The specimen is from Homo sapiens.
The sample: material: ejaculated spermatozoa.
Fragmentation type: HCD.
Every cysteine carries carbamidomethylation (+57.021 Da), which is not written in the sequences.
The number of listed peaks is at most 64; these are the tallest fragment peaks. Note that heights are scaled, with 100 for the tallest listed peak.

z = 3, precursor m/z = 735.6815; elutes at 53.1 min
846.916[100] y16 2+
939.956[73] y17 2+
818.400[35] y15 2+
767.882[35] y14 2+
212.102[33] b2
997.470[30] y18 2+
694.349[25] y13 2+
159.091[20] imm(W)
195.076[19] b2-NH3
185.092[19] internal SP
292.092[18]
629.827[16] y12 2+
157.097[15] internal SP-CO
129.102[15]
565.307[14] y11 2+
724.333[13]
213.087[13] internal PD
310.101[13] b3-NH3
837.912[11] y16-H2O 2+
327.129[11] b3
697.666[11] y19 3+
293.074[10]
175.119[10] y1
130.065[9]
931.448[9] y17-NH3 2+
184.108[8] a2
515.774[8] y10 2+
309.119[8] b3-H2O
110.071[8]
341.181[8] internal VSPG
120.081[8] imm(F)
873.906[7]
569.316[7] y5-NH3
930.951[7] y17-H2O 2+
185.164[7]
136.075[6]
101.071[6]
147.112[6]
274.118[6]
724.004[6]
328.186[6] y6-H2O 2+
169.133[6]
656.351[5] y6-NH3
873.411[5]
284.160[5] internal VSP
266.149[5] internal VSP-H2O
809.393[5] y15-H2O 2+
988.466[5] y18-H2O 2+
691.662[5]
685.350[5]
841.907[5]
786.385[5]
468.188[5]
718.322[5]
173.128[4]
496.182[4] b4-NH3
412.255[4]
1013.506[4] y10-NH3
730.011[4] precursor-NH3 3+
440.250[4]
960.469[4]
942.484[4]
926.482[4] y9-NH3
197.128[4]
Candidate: NPDWGTFEEVSGNVSPGTRR
How sure: secure, 99%
Molecular formula: C94H141N29O33
Intensity explained: 77%
Taxon: Homo sapiens